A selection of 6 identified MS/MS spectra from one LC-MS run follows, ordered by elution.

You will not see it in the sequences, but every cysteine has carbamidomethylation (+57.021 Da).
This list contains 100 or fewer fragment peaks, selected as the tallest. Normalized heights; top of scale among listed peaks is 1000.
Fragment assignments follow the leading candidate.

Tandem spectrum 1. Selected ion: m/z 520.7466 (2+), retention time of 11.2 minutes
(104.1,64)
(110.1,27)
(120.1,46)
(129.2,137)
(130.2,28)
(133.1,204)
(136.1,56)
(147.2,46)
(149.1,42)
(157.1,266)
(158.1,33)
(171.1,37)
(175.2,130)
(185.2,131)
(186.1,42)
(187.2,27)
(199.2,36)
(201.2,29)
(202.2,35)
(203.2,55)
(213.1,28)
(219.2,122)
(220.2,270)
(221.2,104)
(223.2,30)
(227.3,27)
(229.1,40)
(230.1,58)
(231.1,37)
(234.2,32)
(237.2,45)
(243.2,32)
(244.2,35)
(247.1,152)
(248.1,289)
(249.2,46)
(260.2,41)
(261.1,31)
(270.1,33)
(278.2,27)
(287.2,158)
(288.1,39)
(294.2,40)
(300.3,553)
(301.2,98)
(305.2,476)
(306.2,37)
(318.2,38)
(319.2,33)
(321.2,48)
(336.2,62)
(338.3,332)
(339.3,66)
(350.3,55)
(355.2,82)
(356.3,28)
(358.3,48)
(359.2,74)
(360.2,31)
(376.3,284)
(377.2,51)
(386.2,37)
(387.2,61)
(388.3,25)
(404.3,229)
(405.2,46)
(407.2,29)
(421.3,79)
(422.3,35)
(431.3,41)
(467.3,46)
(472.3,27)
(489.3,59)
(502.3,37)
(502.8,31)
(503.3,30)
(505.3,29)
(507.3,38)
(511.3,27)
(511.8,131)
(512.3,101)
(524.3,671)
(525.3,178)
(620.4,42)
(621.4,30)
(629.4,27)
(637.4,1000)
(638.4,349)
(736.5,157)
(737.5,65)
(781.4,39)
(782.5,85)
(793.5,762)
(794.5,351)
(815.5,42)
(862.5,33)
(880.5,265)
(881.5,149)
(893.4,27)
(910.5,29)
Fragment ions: 133.1 a1; 136.1 immonium Y; 157.1 y1-H2O; 175.2 y1; 220.2 a2; 230.1 b2-H2O; 248.1 b2; 287.2 b3-H2O; 305.2 b3; 321.2 y2-NH3; 338.3 y2; 376.3 a4; 386.2 b4-H2O; 404.3 b4; 405.2 b4 isotope; 467.3 y3; 507.3 y4-NH3; 511.8 precursor-H2O++; 524.3 y4; 525.3 y4 isotope; 620.4 y5-NH3; 637.4 y5; 638.4 y5 isotope; 736.5 y6; 737.5 y6 isotope; 793.5 y7; 794.5 y7 isotope; 862.5 y8-H2O; 880.5 y8; 881.5 y8 isotope
Rank 1: CSGVIGEYR (confident)
Modifications: only the fixed ones
Error: +2.8 ppm
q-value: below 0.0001
Neutral mass: 1039.479 Da

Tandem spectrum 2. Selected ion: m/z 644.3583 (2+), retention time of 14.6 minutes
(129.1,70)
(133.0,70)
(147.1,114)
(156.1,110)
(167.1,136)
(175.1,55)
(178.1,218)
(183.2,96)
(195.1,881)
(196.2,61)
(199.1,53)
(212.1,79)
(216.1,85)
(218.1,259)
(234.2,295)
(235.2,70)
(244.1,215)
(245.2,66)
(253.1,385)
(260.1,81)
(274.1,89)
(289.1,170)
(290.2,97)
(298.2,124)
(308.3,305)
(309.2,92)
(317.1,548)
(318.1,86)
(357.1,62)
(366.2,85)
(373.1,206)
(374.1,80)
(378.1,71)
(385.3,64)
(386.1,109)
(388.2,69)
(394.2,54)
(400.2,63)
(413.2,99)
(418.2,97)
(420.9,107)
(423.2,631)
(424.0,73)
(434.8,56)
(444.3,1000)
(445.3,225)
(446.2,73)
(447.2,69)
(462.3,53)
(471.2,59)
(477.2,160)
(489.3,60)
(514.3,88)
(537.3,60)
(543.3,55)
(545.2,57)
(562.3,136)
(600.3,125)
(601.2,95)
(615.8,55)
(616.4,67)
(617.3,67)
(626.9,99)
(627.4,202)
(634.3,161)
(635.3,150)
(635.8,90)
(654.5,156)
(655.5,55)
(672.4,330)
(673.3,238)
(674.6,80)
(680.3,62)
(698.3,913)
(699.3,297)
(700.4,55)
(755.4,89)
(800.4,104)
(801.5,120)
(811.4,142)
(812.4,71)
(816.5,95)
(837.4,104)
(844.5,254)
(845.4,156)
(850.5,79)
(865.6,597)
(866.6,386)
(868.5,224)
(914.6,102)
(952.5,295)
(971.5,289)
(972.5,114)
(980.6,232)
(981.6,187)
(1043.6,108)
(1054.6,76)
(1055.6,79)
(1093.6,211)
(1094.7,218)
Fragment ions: 129.1 y1-H2O; 147.1 y1; 167.1 a2; 195.1 b2; 234.2 y2; 308.3 b3; 423.2 b4; 424.0 b4 isotope; 444.3 y4; 445.3 y4 isotope; 634.3 b6; 654.5 y6; 655.5 y6 isotope; 816.5 a8; 844.5 b8; 845.4 b8 isotope; 865.6 y8; 866.6 y8 isotope; 980.6 y9; 1054.6 b10; 1093.6 y10
Rank 1: GHLDPNPIPISK (confident)
Modifications: none
Error: +2.9 ppm
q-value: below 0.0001
Neutral mass: 1286.702 Da

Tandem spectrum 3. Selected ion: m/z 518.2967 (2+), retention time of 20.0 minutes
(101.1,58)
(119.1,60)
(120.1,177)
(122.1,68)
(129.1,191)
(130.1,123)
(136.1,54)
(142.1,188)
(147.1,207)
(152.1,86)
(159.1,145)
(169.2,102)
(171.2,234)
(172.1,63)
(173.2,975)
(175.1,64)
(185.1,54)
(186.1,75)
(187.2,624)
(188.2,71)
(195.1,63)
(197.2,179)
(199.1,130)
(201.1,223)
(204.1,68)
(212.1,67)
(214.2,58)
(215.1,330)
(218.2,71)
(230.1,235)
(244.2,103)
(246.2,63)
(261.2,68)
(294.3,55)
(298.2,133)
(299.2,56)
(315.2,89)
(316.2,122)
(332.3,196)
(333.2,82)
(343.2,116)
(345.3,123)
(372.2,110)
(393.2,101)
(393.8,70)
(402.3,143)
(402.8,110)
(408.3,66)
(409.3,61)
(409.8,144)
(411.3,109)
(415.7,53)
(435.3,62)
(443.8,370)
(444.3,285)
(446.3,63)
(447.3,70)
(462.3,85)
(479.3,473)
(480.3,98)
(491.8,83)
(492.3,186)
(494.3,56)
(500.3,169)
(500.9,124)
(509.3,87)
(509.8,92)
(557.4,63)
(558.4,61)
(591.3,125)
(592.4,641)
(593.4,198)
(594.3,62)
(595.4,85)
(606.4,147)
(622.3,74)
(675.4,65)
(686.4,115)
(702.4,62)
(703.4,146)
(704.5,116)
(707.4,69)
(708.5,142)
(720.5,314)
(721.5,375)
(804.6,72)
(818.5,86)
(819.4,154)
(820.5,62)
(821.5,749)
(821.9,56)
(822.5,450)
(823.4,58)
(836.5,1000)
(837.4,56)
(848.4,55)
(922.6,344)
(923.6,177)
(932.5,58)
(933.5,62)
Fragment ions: 120.1 immonium F; 129.1 y1-H2O; 147.1 y1; 187.2 a2; 197.2 b2-H2O; 215.1 b2; 218.2 y2; 298.2 b3-H2O; 315.2 y3-NH3; 316.2 b3; 332.3 y3; 411.3 y7++; 444.3 b4; 479.3 y4; 480.3 y4 isotope; 509.3 precursor-H2O++; 557.4 b5; 592.4 y5; 593.4 y5 isotope; 686.4 b6-H2O; 703.4 y6-NH3; 720.5 y6; 804.6 y7-NH3; 818.5 b7; 821.5 y7; 922.6 y8; 923.6 y8 isotope
Rank 1: LTTQLFNAK (confident)
Modifications: none
Error: +2.7 ppm
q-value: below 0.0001
Neutral mass: 1034.579 Da

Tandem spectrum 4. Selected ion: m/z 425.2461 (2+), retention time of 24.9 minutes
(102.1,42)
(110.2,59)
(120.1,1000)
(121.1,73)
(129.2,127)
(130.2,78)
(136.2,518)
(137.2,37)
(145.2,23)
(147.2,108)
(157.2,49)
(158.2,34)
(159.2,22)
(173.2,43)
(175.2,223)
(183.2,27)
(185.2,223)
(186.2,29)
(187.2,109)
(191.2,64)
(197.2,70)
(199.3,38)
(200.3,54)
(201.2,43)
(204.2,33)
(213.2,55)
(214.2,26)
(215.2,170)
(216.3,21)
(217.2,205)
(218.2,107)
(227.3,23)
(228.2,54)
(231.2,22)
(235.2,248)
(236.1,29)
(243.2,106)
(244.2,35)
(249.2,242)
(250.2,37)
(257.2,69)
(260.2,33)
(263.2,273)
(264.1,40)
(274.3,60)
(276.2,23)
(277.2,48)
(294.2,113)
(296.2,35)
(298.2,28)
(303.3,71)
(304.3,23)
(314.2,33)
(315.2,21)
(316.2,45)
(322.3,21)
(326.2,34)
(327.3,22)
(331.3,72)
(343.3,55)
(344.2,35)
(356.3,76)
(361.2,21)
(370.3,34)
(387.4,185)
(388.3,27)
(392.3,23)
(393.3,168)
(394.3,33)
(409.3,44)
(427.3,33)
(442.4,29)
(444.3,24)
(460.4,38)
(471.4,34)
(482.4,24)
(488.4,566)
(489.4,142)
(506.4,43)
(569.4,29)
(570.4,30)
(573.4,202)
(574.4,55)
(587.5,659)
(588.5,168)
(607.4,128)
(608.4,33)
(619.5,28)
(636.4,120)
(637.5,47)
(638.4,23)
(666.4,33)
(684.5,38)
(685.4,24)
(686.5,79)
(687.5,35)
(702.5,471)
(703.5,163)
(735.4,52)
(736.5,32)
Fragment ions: 157.2 y1-H2O; 175.2 y1; 235.2 a2; 257.2 y2-NH3; 263.2 b2; 274.3 y2; 294.2 y5++; 370.3 y3-NH3; 387.4 y3; 388.3 y3 isotope; 471.4 y4-NH3; 488.4 y4; 489.4 y4 isotope; 569.4 y5-H2O; 587.5 y5; 588.5 y5 isotope; 684.5 y6-H2O; 702.5 y6; 703.5 y6 isotope
Rank 1: FDVTLVR (confident)
Modifications: none
Error: +2.4 ppm
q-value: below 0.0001
Neutral mass: 848.478 Da

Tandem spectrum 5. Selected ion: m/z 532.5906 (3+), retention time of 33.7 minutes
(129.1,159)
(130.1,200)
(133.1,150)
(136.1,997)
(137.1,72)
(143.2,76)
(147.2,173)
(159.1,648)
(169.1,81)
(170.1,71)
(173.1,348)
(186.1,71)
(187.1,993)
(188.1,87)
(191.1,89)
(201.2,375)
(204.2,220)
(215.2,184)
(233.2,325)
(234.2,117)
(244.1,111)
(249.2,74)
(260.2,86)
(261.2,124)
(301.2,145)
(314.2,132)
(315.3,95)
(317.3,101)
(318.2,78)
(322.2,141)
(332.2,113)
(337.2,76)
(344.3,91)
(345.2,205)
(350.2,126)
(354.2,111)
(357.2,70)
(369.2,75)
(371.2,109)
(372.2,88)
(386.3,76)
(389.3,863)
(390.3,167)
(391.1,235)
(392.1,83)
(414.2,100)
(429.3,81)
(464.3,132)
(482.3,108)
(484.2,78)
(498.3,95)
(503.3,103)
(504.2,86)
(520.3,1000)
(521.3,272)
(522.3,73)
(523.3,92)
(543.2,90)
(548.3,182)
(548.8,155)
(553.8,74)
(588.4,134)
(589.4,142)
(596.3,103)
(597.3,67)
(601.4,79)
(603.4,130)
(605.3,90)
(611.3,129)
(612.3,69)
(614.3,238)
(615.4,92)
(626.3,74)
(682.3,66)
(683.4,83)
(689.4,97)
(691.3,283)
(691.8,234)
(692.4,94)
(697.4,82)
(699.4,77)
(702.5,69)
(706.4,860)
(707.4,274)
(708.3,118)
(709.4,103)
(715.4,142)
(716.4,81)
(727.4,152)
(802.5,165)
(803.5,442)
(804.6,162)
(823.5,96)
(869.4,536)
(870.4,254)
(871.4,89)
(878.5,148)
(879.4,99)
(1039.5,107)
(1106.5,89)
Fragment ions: 129.1 y1-H2O; 130.1 y1-NH3; 136.1 immonium Y; 147.2 y1; 159.1 immonium W; 173.1 a2; 186.1 y2-H2O; 187.1 y2-NH3; 201.2 b2; 204.2 y2; 314.2 b3; 332.2 y3; 371.2 y4-H2O; 389.3 y4; 390.3 y4 isotope; 429.3 b4; 503.3 y5-NH3; 520.3 y5; 521.3 y5 isotope; 596.3 b6-H2O; 614.3 b6; 615.4 b6 isotope; 706.4 y6; 707.4 y6 isotope; 727.4 b7; 869.4 y7; 870.4 y7 isotope; 1039.5 y9
Rank 1: AELDQGLYWMGQGK (confident)
Modifications: none
Error: +3.1 ppm
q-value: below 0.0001
Neutral mass: 1594.750 Da

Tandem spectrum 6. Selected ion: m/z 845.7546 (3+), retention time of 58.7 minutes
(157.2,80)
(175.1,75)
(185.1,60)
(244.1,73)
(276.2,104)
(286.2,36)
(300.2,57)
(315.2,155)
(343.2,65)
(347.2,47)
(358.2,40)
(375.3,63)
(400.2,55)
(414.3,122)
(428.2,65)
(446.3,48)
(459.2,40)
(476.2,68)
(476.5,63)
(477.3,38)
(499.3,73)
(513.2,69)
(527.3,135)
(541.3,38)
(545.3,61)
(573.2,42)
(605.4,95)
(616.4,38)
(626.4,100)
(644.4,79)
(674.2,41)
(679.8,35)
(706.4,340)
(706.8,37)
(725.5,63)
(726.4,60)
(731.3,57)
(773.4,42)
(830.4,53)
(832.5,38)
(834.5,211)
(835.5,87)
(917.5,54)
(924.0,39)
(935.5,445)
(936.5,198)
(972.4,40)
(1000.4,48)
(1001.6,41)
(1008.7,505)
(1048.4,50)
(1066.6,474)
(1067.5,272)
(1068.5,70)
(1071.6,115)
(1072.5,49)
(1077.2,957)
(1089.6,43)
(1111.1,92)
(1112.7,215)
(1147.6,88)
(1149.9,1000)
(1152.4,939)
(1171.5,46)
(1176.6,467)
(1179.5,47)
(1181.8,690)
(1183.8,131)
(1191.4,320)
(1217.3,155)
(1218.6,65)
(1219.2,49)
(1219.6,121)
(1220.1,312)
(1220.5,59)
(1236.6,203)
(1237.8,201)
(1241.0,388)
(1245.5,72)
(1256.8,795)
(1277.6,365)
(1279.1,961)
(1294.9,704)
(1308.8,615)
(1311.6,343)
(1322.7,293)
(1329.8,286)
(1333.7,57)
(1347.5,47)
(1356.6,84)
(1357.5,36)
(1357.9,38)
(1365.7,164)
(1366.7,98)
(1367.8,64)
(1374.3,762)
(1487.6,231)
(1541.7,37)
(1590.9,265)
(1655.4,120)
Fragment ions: 175.1 y1; 185.1 b2; 276.2 y2; 300.2 b3; 358.2 y3-NH3; 375.3 y3; 428.2 b5; 476.2 y4; 527.3 b6; 605.4 y5; 626.4 b7; 706.4 y6; 725.5 b8; 834.5 y7; 835.5 y7 isotope; 917.5 y8-H2O; 935.5 y8; 936.5 y8 isotope; 1000.4 b10; 1066.6 y9; 1067.5 y9 isotope; 1071.6 b11; 1072.5 b11 isotope; 1179.5 y10; 1218.6 y11-H2O; 1219.6 y11-NH3; 1236.6 y11; 1356.6 b14; 1357.5 b14 isotope; 1365.7 y12; 1366.7 y12 isotope
Rank 1: AIDGAVVVCDAVEGIMTQTETVTR (confident)
Modifications: only the fixed ones
Error: +2.5 ppm
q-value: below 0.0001
Neutral mass: 2534.242 Da

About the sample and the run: The material is from Nitrosopumilus maritimus SCM1. Recorded for this sample: strain: SCM1; material: whole cells; medium: trace metal clean medium with 1 mM ammonia. The proteins had been digested by trypsin. The spectra were recorded on Orbitrap Fusion. Fragment masses are of low resolution, good to about 0.5 m/z.